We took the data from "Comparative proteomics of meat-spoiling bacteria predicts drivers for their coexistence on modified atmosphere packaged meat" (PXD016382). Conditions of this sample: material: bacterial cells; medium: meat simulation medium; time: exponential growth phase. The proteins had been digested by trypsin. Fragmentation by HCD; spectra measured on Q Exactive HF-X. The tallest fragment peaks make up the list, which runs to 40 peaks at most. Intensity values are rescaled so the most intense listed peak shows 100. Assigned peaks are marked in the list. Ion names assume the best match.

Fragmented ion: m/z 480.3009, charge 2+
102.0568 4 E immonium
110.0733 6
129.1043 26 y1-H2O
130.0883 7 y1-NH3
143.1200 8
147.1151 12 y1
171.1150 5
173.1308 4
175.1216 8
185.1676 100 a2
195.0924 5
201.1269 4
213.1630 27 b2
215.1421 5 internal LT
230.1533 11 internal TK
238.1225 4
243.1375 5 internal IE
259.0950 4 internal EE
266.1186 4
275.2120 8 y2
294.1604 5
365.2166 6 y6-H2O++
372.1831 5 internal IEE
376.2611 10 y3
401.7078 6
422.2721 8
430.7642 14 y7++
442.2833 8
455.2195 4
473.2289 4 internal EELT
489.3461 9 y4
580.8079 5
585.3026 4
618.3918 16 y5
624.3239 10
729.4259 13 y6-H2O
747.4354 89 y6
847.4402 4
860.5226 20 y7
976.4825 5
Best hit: VIEELTKK
Conf.: 0.99
Modified residues: none
Monoisotopic mass: 958.5699 Da
Mass error: +18.1 ppm
Intensity explained: 78%
Bond coverage: 7 of 7
From protein: DEAD-box ATP-dependent RNA helicase CshA (cshA, A0AAW8RAM1)
Protein's organism: Carnobacterium divergens
Precursor neutral mass: 958.587 Da
Order not fixed by the main ion series: none